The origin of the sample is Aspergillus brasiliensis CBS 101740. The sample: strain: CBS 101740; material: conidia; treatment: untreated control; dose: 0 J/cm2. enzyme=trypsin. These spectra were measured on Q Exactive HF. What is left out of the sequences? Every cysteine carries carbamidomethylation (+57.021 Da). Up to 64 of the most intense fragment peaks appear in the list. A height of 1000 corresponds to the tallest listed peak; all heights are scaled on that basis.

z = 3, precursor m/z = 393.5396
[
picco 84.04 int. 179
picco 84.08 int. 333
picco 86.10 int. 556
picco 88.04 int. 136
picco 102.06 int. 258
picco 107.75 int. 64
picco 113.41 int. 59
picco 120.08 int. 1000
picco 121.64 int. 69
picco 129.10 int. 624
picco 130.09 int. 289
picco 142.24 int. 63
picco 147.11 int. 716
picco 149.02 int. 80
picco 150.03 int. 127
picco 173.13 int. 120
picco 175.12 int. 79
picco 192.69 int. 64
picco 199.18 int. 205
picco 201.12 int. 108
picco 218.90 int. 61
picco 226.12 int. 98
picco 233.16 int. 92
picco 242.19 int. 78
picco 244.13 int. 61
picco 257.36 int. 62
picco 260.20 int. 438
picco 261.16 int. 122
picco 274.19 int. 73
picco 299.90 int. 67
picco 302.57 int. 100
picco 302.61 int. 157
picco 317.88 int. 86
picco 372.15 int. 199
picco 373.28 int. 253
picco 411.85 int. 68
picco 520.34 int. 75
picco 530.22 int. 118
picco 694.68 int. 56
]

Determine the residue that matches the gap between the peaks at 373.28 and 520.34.
Spacing 147.06 -> phenylalanine (F), residue mass 147.07.

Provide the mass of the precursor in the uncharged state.
First m/z − 1.00728, then × 3: 1177.597 Da.

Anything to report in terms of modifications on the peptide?
Modifications to report: none.

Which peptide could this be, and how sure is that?
DKDGNEFLLK
Confidence: very strong, 99%

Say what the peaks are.
84.04 (imm(E-H2O)), 84.08 (imm(K-NH3)), 86.10 (imm(L/I)), 88.04 (a1), 102.06 (imm(E)), 120.08 (imm(F)), 129.10 (y1-H2O), 130.09 (y1-NH3), 147.11 (y1), 226.12 (b2-H2O), 233.16 (internal-FL-CO), 242.19 (y2-H2O), 244.13 (b2), 260.20 (y2), 261.16 (internal-FL), 373.28 (y3), 520.34 (y4), 530.22 (b5)

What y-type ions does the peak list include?
y1, y2, y3 and y4.

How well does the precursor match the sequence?
The calculated value is m/z 393.5399, and the resulting error is -0.8 ppm.

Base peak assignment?
m/z 120.08 corresponds to imm(F), i.e. the immonium ion of phenylalanine.